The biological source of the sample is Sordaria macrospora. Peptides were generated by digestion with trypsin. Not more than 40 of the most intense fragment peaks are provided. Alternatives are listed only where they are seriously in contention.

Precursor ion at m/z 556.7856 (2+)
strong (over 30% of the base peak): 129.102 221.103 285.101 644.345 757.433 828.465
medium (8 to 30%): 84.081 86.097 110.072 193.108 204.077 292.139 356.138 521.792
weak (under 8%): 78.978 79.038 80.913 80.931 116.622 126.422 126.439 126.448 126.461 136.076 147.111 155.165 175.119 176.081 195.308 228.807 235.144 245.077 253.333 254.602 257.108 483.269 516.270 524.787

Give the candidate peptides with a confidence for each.
M(+15.99)HALGNGQLR - 99%

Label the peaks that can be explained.
y1 175.119, y6 644.345, y7 757.433, y8 828.465, y9++ 483.269, b2 285.101, b3 356.138, b2-CH4SO 221.103, b3-CH4SO 292.139, a2 257.108, p-CH4SO++ 524.787, immonium L/I 86.097, immonium H 110.072